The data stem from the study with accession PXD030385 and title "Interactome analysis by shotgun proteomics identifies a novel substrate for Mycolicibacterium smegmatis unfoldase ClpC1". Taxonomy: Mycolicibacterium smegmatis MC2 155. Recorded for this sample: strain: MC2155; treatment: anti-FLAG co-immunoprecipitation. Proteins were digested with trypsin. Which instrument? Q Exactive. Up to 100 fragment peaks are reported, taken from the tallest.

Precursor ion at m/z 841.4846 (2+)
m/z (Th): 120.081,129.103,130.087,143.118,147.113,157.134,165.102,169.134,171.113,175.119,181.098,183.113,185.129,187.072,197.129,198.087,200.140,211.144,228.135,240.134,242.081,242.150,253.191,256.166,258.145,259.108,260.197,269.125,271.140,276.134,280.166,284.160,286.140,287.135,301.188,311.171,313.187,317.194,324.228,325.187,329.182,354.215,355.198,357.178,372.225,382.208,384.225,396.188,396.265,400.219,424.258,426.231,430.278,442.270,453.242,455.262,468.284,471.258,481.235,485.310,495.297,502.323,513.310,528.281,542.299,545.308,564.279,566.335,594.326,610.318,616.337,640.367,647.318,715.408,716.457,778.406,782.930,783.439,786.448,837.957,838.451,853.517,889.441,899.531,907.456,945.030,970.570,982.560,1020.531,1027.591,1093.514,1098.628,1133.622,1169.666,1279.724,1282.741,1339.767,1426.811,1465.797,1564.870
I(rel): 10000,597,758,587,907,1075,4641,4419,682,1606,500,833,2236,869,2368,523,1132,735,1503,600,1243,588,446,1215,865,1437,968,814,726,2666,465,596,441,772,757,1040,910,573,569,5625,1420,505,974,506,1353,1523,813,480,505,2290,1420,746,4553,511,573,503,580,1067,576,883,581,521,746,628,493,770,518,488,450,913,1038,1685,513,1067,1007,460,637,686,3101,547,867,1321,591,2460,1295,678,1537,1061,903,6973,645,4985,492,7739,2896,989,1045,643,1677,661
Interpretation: LAASGIAAGAIAVADIAAR
Certainty: 99%
Alternatives: none in contention
PTMs: none; Chemical formula: C73H128N22O23; Calculated monoisotopic mass: 1680.9523 Da; Error: +1.4 ppm; Explained intensity: 48%; Source protein: 5-oxoprolinase (ATP-hydrolyzing) (MSMEI_3879, I7G417); Taxon: Mycolicibacterium smegmatis; Neutral mass: 1680.955 Da; Stretches of unproven order: L1-A2
Peak labels:
  175.119 y1 +R
  317.194 y3 +AA
  430.278 y4 +I
  545.308 y5 +D
  616.337 y6 +A
  715.408 y7 +V
  786.448 y8 +A
  899.531 y9 +I
  970.570 y10 +A
  1027.591 y11 +G
  1098.628 y12 +A
  1169.666 y13 +A
  1282.741 y14 +I
  1339.767 y15 +G
  1426.811 y16 +S
  185.129 b2 +LA
  256.166 b3 +A
  400.219 b5 +SG
  783.439 b10
  528.281 y5-NH3
  325.187 b4-H2O
  382.208 b5-H2O
  495.297 b6-H2O
  566.335 b7-H2O
  157.134 a2
  372.225 a5
  143.118 internal GI-CO
  171.113 internal GI
  187.072 internal AD
  240.134 internal SGI-H2O
  242.150 internal GIA
  258.145 internal SGI
  271.140 internal AAGA
  286.140 internal VAD
  287.135 internal AASG
  313.187 internal GIAA
  329.182 internal ASGI
  357.178 internal AVAD